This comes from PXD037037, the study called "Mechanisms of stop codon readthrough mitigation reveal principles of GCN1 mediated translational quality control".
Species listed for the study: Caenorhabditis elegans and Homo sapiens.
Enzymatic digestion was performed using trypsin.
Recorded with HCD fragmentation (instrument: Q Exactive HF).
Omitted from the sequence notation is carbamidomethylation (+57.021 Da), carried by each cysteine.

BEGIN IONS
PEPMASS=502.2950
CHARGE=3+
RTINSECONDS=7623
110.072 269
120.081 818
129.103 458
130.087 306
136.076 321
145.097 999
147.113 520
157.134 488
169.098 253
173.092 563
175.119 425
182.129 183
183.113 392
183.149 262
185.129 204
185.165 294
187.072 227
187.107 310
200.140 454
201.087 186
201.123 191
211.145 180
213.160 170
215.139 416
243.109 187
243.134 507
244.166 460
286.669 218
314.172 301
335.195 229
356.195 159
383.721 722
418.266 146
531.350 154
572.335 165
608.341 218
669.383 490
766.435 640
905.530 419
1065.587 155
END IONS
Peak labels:
mz,ion
110.072,Imm-H
120.081,Imm-F
175.119,y1
200.140,a2
286.669,y4^2+
335.195,y5^2+
383.721,y6^2+
572.335,y4
608.341,b6-H2O
669.383,y5
766.435,y6
1065.587,y9
Putative IDs: {"QVLVGELPPHFLR": "90%"}
Modified residues: none | Molecular formula: C71H113N19O17 | Monoisotopic mass: 1503.8562 Da | Precursor mass error: +4.6 ppm | Bond coverage: 5 of 12 | Protein match: CUE domain-containing protein (tli-1, Q93565) | Residues: 12-24 | Organism: Caenorhabditis elegans | Precursor neutral mass: 1503.863 Da | Order taken from the database: Q1-V4, G5-L7, H10-L12